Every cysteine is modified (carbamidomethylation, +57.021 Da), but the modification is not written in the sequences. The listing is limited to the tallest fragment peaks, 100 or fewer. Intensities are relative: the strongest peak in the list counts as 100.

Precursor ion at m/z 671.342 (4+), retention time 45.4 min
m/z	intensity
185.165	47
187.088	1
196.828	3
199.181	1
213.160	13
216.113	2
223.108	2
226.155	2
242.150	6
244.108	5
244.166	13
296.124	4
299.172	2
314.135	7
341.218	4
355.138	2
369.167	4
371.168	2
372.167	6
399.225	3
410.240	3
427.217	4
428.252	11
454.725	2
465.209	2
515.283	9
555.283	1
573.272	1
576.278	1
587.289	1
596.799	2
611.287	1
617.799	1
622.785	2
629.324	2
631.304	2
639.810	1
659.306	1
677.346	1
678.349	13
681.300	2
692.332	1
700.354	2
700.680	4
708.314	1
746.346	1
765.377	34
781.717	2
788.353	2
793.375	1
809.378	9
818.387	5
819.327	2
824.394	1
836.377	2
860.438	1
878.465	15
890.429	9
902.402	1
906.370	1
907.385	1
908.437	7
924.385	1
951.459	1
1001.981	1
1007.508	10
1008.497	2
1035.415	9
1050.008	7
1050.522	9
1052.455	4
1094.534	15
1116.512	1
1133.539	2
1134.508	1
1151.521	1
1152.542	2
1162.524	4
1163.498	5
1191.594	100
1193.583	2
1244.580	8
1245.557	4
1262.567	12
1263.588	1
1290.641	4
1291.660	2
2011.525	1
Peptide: VLQGWPTHESEKVPSEISYSPSPK - almost certain
Modified residues: none; Chemical formula: C121H184N30O39; Theoretical neutral mass: 2681.3337 Da; Explained intensity: 68%; Bond coverage: 13 of 23; Protein match: Hsp70 protein (SMACR_08182, A0A8S8ZNT1); Measured neutral mass: 2681.339 Da
Ions assigned: 1191.594 = y11, 185.165 = a2, 765.377 = y7, 878.465 = y8, 1094.534 = y10, 213.160 = b2, 244.166 = y2, 678.349 = y6, 428.252 = y4, 1007.508 = y9, 515.283 = y5, 1050.008 = y19++, 314.135 = int. PSE, 242.150 = int. LQ, 372.167 = int. QGW, 244.108 = int. GW, 427.217 = int. PSEI, 296.124 = int. PSE-H2O, 341.218 = b3, 1290.641 = y12, 410.240 = y4-H2O, 226.155 = y2-H2O, 216.113 = int. GW-CO, 299.172 = int. LQG, 700.354 = y19+++, 465.209 = int. PTHE, 860.438 = y8-H2O, 587.289 = y11-H2O++

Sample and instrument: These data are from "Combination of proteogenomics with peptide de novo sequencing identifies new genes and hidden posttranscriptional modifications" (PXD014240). Species of origin: Sordaria macrospora. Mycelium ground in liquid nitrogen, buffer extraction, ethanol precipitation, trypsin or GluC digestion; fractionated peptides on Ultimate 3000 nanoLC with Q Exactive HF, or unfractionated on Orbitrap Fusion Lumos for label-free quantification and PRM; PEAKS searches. Experimental condition: strain: R19027 (wild type); genotype: wild type; genome: PRJNA391581; material: mycelium; time: 7 days; medium: BMM liquid medium; method: trypsin digestion, pH 8. The peptides come from proteins digested with trypsin.